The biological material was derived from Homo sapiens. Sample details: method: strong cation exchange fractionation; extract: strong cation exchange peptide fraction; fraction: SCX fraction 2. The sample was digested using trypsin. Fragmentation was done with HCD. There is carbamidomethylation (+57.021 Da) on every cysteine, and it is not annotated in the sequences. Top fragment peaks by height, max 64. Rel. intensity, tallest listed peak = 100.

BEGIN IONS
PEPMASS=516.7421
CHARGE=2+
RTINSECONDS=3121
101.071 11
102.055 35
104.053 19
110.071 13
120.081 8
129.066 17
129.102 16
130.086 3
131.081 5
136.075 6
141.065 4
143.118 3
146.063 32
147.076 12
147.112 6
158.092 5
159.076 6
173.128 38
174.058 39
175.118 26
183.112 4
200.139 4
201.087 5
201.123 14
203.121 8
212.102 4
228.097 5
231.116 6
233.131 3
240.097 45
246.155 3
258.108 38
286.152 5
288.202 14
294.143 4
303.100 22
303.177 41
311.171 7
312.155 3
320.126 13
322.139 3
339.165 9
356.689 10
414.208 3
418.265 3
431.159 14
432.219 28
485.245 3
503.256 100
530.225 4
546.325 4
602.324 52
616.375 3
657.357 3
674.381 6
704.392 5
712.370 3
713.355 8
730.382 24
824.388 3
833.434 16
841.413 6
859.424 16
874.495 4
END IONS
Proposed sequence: [Acetyl]-MEQVAEGAR
How sure: confident
Mods: acetylation on the N-terminus; Calculated mass: 1031.4706 Da; Error: -0.9 ppm; Bond coverage: 8 of 8; Organism: Homo sapiens
What each peak is:
503.26: y5
602.32: y6
240.10: EQ-H2O internal
303.18: y3
174.06: b1
258.11: EQ internal
102.06: Imm-E
146.06: a1
432.22: y4
175.12: y1
730.38: y7
303.10: b2
104.05: Imm-M
129.07: GA internal
859.42: y8
431.16: b3
101.07: Imm-Q
356.69: y7-H2O++
713.36: y7-NH3
841.41: y8-H2O
201.09: AE internal
158.09: y1-NH3
286.15: y3-NH3
530.23: b4
712.37: y7-H2O
246.16: y2
485.25: y5-H2O
414.21: y4-H2O